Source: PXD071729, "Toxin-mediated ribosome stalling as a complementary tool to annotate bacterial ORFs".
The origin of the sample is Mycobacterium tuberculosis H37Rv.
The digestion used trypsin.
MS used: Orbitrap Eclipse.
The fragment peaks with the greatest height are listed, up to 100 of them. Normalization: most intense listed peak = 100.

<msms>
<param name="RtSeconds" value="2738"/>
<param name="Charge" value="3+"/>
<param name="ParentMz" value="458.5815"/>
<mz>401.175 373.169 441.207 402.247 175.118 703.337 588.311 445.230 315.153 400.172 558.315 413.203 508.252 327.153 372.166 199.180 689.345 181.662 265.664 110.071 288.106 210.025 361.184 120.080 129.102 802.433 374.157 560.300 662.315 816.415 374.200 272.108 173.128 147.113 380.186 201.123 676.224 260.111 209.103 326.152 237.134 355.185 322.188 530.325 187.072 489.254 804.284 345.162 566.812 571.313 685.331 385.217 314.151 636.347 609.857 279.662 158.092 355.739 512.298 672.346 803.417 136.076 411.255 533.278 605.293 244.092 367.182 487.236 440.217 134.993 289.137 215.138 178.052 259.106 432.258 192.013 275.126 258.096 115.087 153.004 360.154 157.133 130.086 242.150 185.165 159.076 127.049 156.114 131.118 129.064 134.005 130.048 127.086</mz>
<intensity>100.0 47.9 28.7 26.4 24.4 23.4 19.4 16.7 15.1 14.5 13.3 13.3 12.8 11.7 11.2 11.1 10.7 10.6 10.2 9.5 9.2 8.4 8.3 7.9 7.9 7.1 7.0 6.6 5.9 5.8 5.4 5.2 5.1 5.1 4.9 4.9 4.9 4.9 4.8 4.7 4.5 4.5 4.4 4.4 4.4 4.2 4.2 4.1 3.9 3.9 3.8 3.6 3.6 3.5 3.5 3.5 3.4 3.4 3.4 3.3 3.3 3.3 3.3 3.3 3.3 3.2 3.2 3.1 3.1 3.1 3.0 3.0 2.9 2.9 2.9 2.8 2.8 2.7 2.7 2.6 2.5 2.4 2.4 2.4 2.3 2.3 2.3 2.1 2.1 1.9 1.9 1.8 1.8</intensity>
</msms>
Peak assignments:
- 402.247: y4
- 175.118: y1
- 703.337: y7
- 588.311: y6
- 445.230: b4
- 558.315: b5
- 110.071: imm(H)
- 560.300: y11-H2O++
- 816.415: y8
- 374.200: b3
- 237.134: b2
- 322.188: internal HAL
- 685.331: y7-H2O
- 385.217: y4-NH3
- 279.662: b5++
- 158.092: y1-NH3
- 244.092: internal GEG
Possible peptides:
- VHHALIDGEGGLR | 0.99
Modified residues: none | Formula: C59H96N20O18 | Precursor mass error: +1.1 ppm | Intensity explained: 25% | Protein: Probable diacyglycerol O-acyltransferase Tgs4 (tgs4, P9WKC3) | Protein positions: 133-145 | Protein's organism: Mycobacterium tuberculosis